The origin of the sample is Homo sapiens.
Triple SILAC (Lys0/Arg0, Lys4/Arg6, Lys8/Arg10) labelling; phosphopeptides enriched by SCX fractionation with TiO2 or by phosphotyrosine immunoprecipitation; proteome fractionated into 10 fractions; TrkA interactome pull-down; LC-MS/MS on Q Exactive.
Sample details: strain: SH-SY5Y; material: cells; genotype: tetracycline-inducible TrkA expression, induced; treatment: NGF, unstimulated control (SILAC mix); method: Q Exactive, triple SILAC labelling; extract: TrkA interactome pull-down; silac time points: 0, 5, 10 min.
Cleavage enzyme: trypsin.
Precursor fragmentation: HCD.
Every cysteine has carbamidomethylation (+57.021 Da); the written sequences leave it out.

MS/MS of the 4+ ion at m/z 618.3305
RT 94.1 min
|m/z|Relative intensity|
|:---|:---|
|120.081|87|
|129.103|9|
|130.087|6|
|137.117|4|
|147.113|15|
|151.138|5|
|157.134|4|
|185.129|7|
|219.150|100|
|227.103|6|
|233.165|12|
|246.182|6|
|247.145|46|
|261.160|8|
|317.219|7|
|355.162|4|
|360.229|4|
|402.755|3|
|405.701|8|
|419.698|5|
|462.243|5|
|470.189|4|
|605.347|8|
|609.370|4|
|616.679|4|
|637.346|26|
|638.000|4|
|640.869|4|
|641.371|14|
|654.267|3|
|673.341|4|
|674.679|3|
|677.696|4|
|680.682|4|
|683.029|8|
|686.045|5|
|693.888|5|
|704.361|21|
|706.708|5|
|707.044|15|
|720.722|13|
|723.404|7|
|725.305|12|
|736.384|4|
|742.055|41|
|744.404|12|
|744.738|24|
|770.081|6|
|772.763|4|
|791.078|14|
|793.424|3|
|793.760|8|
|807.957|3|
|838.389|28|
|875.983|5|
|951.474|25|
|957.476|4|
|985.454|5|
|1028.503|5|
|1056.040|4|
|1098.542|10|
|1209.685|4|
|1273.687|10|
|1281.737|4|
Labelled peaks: y1 +K 147.113, y2 +V 246.182, y3 +A 317.219, y7^2+ 402.755, y11 1273.687, y11^2+ 637.346, y12^2+ +L 693.888, y15^2+ +HNL 875.983, y17^3+ +EC 680.682, y18^2+ +A 1056.040, y18^3+ 704.361, y19^3+ +L 742.055, y20^3+ +F 791.078, b2 +VF 247.145, b3 +L 360.229, y1-H2O 129.103, y1-NH3 130.087, y11-CH4SO 1209.685, y11-CH4SO^2+ 605.347, a2 219.150, int(LA-CO) 157.134, int(LA) 185.129, int(PE) 227.103, int(FL-CO) 233.165, int(FL) 261.160, int(PEQ) 355.162, int(PEQD) 470.189, Imm-F 120.081
Peptide call: VFLAECHNLLPEQDKM(ox)LVAVK (very strong, 99%)
Formula: C110H180N28O32S2 | Monoisotopic mass: 2469.2760 Da | Precursor mass error: +6.8 ppm | Explained intensity: 63% | Source protein: High affinity nerve growth factor receptor (NTRK1, P04629) | Protein positions: 524-544 | Observed mass: 2469.293 Da